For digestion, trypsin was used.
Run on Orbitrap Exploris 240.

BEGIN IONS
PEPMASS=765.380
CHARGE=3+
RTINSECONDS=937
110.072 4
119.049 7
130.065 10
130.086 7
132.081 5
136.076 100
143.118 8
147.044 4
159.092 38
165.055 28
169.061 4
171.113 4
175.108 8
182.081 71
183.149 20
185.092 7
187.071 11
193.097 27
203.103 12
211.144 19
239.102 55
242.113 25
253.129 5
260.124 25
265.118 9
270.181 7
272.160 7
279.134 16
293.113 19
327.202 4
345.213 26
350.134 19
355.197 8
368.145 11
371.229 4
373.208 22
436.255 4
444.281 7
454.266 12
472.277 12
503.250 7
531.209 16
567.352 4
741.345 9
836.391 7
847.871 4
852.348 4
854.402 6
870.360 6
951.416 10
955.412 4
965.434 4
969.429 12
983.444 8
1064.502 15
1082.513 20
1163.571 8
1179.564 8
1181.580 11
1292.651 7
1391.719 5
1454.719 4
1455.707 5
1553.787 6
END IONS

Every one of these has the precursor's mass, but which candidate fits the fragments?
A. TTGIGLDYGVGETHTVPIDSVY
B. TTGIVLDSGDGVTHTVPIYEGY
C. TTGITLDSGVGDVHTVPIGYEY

B
Matched b and y ion counts: 5 for A, 12 for B and 9 for C.

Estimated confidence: 99%
Interpreted peaks: 136.076 (imm(Y)) | 182.081 (y1) | 239.102 (y2) | 345.213 (a4) | 260.124 (b3) | 242.113 (b3-H2O) | 373.208 (b4) | 183.149 (PI-CO internal) | 211.144 (PI internal) | 350.134 (y3-H2O) | 293.113 (YE internal) | 531.209 (y4) | 472.277 (b5) | 203.103 (b2) | 454.266 (b5-H2O) | 368.145 (y3) | 187.071 (EG internal) | 741.345 (y6) | 265.118 (YE-CO internal) | 1179.564 (y10) | 175.108 (a2) | 143.118 (GI-CO internal) | 355.197 (b4-H2O) | 270.181 (GIV internal) | 185.092 (b2-H2O) | 272.160 (TGI internal) | 503.250 (PIYE internal) | 444.281 (a5) | 1553.787 (b16) | 171.113 (GI internal) | 169.061 (EG-H2O internal) | 567.352 (b6-H2O) | 110.072 (imm(H)) | 371.229 (TGIV internal) | 1454.719 (b15)